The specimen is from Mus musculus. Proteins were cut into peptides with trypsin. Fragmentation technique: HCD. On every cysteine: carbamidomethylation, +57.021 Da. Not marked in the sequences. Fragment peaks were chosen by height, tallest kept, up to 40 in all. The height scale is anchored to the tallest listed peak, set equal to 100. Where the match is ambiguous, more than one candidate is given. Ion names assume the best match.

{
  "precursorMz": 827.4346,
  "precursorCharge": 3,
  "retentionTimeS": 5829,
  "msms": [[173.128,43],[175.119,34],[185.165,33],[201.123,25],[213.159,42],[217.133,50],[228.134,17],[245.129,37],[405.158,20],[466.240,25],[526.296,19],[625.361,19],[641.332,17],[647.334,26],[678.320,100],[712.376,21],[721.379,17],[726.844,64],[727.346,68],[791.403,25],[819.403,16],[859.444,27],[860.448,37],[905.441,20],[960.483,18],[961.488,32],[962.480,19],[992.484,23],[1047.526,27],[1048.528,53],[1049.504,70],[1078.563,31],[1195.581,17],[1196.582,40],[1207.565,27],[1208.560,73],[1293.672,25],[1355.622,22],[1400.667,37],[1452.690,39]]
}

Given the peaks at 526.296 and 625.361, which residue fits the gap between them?
The two peaks differ by 99.065; this matches valine (V), residue mass 99.068.

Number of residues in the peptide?
It has 22 residues.

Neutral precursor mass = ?
Neutral mass = 3 × (m/z − 1.00728) = 2479.282 Da.

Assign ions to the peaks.
* 175.119 = y1
* 185.165 = a2
* 213.159 = b2
* 466.240 = y3
* 526.296 = b5
* 625.361 = b6
* 678.320 = y5
* 791.403 = y6
* 905.441 = y7
* 992.484 = y8
* 1049.504 = y9
* 1196.582 = y10
* 1400.667 = y12

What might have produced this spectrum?
IVQNAVIQTIGFFGSNLPDYQR
Match confidence: 99%
Not ruled out: none

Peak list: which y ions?
y1, y3, y5, y6, y7, y8, y9, y10 and y12.